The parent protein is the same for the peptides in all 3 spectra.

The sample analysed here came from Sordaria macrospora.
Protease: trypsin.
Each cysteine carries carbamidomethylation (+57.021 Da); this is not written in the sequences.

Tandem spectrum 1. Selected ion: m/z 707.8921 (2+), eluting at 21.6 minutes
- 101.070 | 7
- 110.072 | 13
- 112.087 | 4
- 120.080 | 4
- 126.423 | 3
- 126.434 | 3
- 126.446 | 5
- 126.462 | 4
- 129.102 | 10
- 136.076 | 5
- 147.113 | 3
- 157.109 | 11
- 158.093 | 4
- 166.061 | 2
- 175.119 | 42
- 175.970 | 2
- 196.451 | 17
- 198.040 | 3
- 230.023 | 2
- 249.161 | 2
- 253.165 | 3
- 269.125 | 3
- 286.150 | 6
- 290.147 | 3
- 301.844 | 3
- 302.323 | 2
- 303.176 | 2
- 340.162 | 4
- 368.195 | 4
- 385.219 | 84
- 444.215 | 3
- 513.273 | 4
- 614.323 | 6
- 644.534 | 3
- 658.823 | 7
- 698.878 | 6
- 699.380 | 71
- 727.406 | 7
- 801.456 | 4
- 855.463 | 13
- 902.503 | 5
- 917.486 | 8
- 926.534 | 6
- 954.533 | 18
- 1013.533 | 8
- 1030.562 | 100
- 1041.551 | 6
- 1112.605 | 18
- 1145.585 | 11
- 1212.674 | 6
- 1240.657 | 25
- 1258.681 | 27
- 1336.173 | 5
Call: RLDQTIQVSAQR [99%]
Fragment matches: y9 at 1030.562 | b3 at 385.219 | precursor-17^2 at 699.380 | y1 at 175.119 | y11 at 1258.681 | b11 at 1240.657 | b10 at 1112.605 | b8 at 954.533 | b7 at 855.463 | y10 at 1145.585 | y1-18 at 157.109 | y9-17 at 1013.533 | imm(Q) at 101.070 | b6 at 727.406 | y2-17 at 286.150 | precursor-18^2 at 698.878 | a8 at 926.534 | b5 at 614.323 | y8 at 902.503 | y7 at 801.456 | b4 at 513.273 | b3-17 at 368.195 | imm(R-17) at 112.087 | y1-17 at 158.093 | y4-17 at 444.215 | b2-17 at 253.165 | y2 at 303.176

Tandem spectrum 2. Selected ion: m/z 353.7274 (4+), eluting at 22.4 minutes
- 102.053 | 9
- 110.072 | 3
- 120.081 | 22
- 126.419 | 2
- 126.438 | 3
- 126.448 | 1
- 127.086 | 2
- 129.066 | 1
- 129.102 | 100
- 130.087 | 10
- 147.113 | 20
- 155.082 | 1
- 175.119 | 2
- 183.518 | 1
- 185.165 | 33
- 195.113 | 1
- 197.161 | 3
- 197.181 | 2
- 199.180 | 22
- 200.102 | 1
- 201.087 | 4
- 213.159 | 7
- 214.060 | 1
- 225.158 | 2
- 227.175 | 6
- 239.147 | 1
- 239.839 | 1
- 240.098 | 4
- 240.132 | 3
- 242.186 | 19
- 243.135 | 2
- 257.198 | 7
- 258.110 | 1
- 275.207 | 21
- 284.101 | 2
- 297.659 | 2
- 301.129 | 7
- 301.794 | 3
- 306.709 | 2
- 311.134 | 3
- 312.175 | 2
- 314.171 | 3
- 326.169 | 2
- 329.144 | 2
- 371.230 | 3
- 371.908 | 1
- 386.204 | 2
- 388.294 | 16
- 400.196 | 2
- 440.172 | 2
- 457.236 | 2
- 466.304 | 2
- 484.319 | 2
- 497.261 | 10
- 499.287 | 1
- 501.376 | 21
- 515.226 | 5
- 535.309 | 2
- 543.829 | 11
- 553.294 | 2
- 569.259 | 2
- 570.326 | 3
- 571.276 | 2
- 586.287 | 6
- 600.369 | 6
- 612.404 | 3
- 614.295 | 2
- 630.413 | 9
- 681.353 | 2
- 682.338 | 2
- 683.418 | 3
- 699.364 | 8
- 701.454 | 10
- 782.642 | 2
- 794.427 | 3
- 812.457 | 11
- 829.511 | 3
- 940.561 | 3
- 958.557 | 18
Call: VLLKEQAEIIKK [99%]
Fragment matches: y1-18 at 129.102 | a2 at 185.165 | y2 at 275.207 | y4 at 501.376 | y1 at 147.113 | y8 at 958.557 | y3 at 388.294 | y9^2 at 543.829 | y6 at 701.454 | y1-17 at 130.087 | y5 at 630.413 | imm(E) at 102.053 | b2 at 213.159 | y2-18 at 257.198 | y10^2 at 600.369 | y7 at 829.511 | y5-18 at 612.404 | internal-AEI at 314.171 | internal-EQA-18 at 311.134 | internal-LKE at 371.230 | internal-EQA at 329.144 | y5-18^2 at 306.709 | internal-KEQA at 457.236 | y9-17^2 at 535.309 | internal-KEQ at 386.204 | internal-LKEQ at 499.287

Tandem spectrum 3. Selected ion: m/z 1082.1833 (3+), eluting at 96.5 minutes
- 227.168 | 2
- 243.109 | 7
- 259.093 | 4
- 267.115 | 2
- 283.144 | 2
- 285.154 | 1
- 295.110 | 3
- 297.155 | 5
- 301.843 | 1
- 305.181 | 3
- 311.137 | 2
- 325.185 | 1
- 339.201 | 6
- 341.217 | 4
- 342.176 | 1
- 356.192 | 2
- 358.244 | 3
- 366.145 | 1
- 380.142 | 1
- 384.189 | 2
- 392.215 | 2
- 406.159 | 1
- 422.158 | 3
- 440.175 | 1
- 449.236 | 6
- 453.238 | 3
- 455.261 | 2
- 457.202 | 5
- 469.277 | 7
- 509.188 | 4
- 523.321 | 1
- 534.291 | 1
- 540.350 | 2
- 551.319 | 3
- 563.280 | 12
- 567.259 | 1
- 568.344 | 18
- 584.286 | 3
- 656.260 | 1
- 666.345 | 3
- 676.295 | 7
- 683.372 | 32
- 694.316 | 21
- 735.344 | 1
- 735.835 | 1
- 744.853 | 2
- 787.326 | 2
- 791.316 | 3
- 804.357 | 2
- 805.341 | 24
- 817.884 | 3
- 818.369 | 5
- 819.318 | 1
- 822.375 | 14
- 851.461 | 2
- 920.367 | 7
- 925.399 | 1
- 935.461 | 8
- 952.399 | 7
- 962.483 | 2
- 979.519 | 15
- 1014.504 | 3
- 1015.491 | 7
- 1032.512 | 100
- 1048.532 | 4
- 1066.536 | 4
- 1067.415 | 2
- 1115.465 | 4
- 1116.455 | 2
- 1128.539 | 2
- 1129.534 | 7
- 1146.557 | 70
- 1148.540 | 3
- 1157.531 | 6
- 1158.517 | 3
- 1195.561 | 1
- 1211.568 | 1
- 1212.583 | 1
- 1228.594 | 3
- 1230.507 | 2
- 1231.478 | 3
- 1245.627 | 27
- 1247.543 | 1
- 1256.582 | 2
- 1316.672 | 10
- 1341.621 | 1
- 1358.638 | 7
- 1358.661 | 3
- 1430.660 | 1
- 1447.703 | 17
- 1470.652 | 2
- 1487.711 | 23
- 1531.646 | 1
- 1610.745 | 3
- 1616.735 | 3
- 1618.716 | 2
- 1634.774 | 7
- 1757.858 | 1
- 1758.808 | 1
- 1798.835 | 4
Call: LLNQVDPAQSYEEFYMAVNPLQMNGSTGK [99%]
Fragment matches: y10 at 1032.512 | y11 at 1146.557 | b6 at 683.372 | y12 at 1245.627 | y8-17 at 805.341 | b13 at 1487.711 | y7 at 694.316 | b5 at 568.344 | y14 at 1447.703 | b9 at 979.519 | y8 at 822.375 | y6 at 563.280 | y13 at 1316.672 | y9 at 935.461 | b14 at 1634.774 | internal-NQ at 243.109 | b4 at 469.277 | internal-PAQSYE at 676.295 | y10-17 at 1015.491 | y11-17 at 1129.534 | y5 at 449.236 | internal-PLQ at 339.201 | internal-PAQ at 297.155 | internal-NQVD at 457.202 | b3 at 341.217 | b10 at 1066.536 | internal-SYEE at 509.188 | b10-18 at 1048.532 | internal-EE at 259.093 | y15 at 1610.745 | y3 at 305.181 | b14-18 at 1616.735 | b12 at 1358.661 | internal-YEE at 422.158 | internal-YM at 295.110 | b5-17 at 551.319 | y12-17 at 1228.594 | y10-18 at 1014.504 | internal-PLQMN at 584.286 | b6-17 at 666.345 | b9-17 at 962.483 | y11-18 at 1128.539 | internal-YM-28 at 267.115 | a5 at 540.350 | internal-FY at 311.137 | internal-PAQS at 384.189 | internal-LNQ at 356.192 | internal-LNQV at 455.261 | b13-17 at 1470.652 | internal-FY-28 at 283.144 | y4 at 392.215 | b8 at 851.461 | y8-18 at 804.357 | internal-NQV at 342.176 | y16 at 1757.858 | internal-SYE at 380.142 | y14-17 at 1430.660 | b12-17 at 1341.621 | b11-17 at 1212.583 | internal-NPL at 325.185 | internal-EEF at 406.159 | internal-AVN at 285.154

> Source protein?
ABC transporter domain-containing protein (SMACR_00638, A0A8S8ZE05).

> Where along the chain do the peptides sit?
RLDQTIQVSAQR (96-107), LLNQVDPAQSYEEFYMAVNPLQMNGSTGK (165-193), VLLKEQAEIIKK (282-293).

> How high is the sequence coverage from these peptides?
Residues covered: 53; residues in the protein: 749; coverage: 7%.